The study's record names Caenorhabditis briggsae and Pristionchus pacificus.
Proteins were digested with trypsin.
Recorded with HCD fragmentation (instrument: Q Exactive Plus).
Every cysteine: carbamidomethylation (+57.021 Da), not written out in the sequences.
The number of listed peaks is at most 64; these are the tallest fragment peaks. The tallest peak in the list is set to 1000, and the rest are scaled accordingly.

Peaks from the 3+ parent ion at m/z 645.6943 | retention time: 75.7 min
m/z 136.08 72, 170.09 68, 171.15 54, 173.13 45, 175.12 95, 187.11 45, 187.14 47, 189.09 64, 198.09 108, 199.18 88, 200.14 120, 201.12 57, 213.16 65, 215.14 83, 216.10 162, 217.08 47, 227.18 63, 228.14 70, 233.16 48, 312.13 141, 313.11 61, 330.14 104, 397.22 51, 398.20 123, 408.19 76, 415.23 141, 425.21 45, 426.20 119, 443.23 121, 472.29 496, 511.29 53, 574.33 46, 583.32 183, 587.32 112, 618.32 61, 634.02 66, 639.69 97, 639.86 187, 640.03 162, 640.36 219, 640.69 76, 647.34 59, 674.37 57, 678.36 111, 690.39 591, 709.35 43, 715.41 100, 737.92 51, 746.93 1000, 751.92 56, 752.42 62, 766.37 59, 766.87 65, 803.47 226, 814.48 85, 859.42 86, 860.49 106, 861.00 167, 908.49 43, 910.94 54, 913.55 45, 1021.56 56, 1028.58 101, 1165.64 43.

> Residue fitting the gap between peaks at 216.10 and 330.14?
The match is asparagine (N): gap 114.04, residue mass 114.04.

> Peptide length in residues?
It contains 18 residues.

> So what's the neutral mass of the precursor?
Mass (neutral) 1934.061 Da, computed as (m/z − 1.00728) × 3.

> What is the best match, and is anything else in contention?
GGTNIITLHDVVKDPISR (confidence 99%)

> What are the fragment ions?
173.13 → int. IS-CO
175.12 → y1
187.14 → int. IT-CO
198.09 → b3-H2O
199.18 → int. II-CO
201.12 → int. IS
215.14 → int. IT
216.10 → b3
227.18 → int. II
228.14 → y4-NH3 2+
312.13 → b4-H2O
313.11 → b4-NH3
330.14 → b4
415.23 → a5
425.21 → b5-H2O
426.20 → b5-NH3
443.23 → b5
472.29 → y4
583.32 → y10 2+
587.32 → y5
639.69 → precursor-H2O 3+
639.86 → y11 2+
640.03 → precursor-NH3 3+
640.36 → precursor-NH3 3+ isotope
690.39 → y12 2+
715.41 → y6
737.92 → y13-H2O 2+
746.93 → y13 2+
803.47 → y14 2+
814.48 → y7
860.49 → y15 2+
913.55 → y8
1028.58 → y9
1165.64 → y10

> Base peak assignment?
m/z 746.93 is y13 2+: the last 13 residues (ITLHDVVKDPISR), charge 2+.

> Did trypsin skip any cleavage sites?
1 (after K13).

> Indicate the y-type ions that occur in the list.
y1, y4, y5, y6, y7, y8, y9, y10, y11, y12, y13, y14 and y15.

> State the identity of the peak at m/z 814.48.
At m/z 814.48 the ion is y7, which denotes the last 7 residues (VKDPISR), charge 1+.